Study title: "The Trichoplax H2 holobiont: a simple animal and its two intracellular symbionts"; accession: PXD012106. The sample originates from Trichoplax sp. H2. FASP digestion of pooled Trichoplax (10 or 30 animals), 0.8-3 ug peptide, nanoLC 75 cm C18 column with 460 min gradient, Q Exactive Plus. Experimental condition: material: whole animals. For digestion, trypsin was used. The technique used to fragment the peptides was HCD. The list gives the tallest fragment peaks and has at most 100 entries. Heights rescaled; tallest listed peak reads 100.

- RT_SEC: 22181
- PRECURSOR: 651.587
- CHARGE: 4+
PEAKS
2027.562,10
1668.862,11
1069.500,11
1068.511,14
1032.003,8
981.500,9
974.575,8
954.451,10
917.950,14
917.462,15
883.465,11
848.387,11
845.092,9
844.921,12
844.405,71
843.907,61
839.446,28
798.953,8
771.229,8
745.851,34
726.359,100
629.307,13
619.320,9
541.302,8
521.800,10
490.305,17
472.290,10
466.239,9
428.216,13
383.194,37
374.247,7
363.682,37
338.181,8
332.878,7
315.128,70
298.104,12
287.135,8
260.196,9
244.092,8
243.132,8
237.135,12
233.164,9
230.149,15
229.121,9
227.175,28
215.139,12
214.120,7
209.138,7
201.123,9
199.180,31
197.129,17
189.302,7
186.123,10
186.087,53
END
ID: ANEILTKFPVIDGHNDLPYQYR, confident
PTMs: none; Chemical formula: C119H179N31O35; Monoisotopic mass: 2602.3180 Da; Explained intensity: 75%; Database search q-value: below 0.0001; Protein: Dipeptidase (TRIADDRAFT_63860, B3RVF6); Residues: 29-50; Order not shown by the fragments: A1-N2, P9-V10, I11-H14, Y21-R22
Assigned peaks: 726.36 [y5], 844.41 [y14²⁺ M+1], 315.13 [b3], 843.91 [y14²⁺], 186.09 [b2], 363.68 [y5²⁺], 745.85 [y12²⁺], 199.18 [internal IL-CO], 839.45 [y6], 227.18 [internal IL], 197.13 [internal PV], 490.31 [internal LTKF], 917.46 [y15²⁺], 230.15 [internal TK], 1068.51 [y8], 629.31 [y4], 428.22 [b4], 215.14 [internal LT], 298.10 [b3-NH3], 472.29 [internal KFPV], 954.45 [y7], 466.24 [y3], 619.32 [internal PVIDGH], 981.50 [y16²⁺], 541.30 [b5], 287.14 [a3], 1032.00 [y17²⁺], 244.09 [internal NE], 243.13 [internal EI], 338.18 [y2]